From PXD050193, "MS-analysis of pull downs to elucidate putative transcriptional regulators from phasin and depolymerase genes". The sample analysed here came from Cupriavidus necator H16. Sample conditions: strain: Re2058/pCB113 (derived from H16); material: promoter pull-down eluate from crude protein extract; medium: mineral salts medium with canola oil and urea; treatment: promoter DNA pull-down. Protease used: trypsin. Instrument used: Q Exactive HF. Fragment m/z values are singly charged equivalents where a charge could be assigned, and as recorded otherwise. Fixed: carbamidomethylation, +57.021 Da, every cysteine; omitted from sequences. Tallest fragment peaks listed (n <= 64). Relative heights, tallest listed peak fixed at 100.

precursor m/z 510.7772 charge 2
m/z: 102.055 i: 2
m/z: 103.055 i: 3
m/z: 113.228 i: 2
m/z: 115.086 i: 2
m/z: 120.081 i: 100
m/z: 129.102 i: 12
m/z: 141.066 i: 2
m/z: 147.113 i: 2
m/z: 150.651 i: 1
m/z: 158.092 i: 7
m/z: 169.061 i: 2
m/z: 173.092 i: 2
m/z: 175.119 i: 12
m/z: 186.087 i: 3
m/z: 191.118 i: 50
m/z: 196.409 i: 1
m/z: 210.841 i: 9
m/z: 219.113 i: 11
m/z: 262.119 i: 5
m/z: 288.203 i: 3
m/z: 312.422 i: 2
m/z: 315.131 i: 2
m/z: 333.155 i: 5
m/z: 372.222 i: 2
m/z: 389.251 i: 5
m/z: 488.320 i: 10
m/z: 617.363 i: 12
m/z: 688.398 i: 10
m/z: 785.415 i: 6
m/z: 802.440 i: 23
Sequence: AFNAEVTLR
Est. probability: 99%
PTMs: none | Molecular formula: C45H73N13O14 | Precursor mass error: -0.1 ppm | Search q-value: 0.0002 | Precursor neutral mass: 1019.540 Da
Annotation:
m/z: 102.055 i: 2 ion: imm E
m/z: 103.055 i: 3 ion: none
m/z: 113.228 i: 2 ion: none
m/z: 115.086 i: 2 ion: none
m/z: 120.081 i: 100 ion: imm F
m/z: 129.102 i: 12 ion: none
m/z: 141.066 i: 2 ion: none
m/z: 147.113 i: 2 ion: none
m/z: 150.651 i: 1 ion: none
m/z: 158.092 i: 7 ion: y1-NH3
m/z: 169.061 i: 2 ion: none
m/z: 173.092 i: 2 ion: none
m/z: 175.119 i: 12 ion: y1
m/z: 186.087 i: 3 ion: internal NA
m/z: 191.118 i: 50 ion: a2
m/z: 196.409 i: 1 ion: none
m/z: 210.841 i: 9 ion: none
m/z: 219.113 i: 11 ion: b2
m/z: 262.119 i: 5 ion: internal FN
m/z: 288.203 i: 3 ion: y2
m/z: 312.422 i: 2 ion: none
m/z: 315.131 i: 2 ion: internal NAE
m/z: 333.155 i: 5 ion: b3
m/z: 372.222 i: 2 ion: y3-NH3
m/z: 389.251 i: 5 ion: y3
m/z: 488.320 i: 10 ion: y4
m/z: 617.363 i: 12 ion: y5
m/z: 688.398 i: 10 ion: y6
m/z: 785.415 i: 6 ion: y7-NH3
m/z: 802.440 i: 23 ion: y7